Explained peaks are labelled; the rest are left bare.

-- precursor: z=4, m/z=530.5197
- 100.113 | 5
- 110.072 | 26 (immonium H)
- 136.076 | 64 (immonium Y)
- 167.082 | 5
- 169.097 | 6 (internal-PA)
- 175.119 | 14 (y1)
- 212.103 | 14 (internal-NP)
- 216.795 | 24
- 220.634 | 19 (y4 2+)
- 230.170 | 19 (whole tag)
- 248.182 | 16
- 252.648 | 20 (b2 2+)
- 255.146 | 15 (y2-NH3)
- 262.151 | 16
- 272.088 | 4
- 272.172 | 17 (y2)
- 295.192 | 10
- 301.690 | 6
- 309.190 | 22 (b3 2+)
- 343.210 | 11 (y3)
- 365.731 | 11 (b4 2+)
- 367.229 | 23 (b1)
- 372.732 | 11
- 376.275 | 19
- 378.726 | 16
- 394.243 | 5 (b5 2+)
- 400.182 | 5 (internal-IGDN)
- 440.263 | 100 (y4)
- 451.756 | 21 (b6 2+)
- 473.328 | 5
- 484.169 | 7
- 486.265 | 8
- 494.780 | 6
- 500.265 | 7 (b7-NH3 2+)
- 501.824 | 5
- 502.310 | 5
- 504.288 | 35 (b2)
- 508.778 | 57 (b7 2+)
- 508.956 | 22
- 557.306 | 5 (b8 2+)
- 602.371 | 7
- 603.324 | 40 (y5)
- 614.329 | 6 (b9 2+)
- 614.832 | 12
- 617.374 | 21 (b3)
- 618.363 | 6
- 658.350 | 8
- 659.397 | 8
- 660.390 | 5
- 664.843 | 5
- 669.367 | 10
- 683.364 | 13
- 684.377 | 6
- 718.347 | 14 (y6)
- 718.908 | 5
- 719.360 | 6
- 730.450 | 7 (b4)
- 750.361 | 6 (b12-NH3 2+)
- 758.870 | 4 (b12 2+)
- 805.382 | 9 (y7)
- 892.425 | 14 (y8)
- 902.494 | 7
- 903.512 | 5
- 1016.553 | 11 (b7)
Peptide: [TMT6plex]-HHIIGDNPNSSDYPAPR
Estimated confidence: very strong
Other contenders: none found
Mods: a TMT 6/10/11-plex tag on the N-terminus | Monoisotopic mass: 2118.0446 Da | Error: +2.4 ppm | Stretches of unproven order: none

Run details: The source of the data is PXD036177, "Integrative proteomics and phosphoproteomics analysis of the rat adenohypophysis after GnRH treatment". Biological source: Rattus norvegicus. Sample details: material: adenohypophysis; multiplexed conditions: negative control and GnRH (gonadorelin) treated. Proteins were subjected to digestion with trypsin. Peptides were fragmented with HCD and the spectra were recorded on Q Exactive HF.